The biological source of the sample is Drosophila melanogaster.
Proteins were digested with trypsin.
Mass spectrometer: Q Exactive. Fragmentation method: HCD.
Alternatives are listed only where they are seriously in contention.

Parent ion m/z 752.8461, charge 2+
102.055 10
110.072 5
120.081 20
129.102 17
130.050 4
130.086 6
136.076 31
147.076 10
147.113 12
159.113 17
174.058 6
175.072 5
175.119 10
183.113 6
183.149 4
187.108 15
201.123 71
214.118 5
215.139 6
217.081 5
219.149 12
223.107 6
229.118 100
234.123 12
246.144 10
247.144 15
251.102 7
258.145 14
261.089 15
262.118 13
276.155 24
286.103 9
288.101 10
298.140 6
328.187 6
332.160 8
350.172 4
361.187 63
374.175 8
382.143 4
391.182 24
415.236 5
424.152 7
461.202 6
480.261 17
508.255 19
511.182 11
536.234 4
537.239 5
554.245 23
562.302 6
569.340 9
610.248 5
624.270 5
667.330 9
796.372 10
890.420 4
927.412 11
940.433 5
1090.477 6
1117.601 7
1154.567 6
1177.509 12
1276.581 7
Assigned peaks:
147.113  y1
276.155  y2
391.182  y3
554.245  y4
667.330  y5
796.372  y6
927.412  y7
1090.477  y8
1177.509  y9
1276.581  y10
229.118  b2
328.187  b3
129.102  y1-H2O
130.086  y1-NH3
258.145  y2-H2O
536.234  y4-H2O
201.123  a2
159.113  int(VS-CO)
187.108  int(VS)
223.107  int(SY-CO)
251.102  int(SY)
261.089  int(ME)
332.160  int(VSY-H2O)
350.172  int(VSY)
374.175  int(MEI)
382.143  int(SYM)
424.152  int(YME)
511.182  int(SYME)
537.239  int(YMEI)
102.055  imm(E)
136.076  imm(Y)
Best hit: VEVSYMEIYN[Deamidated]EK (99%)
Molecular formula: C67H101N13O24S; Calculated mass: 1503.6803 Da; Mass error: -1.8 ppm; Matched intensity: 61%; Backbone bonds with an ion: 10 of 11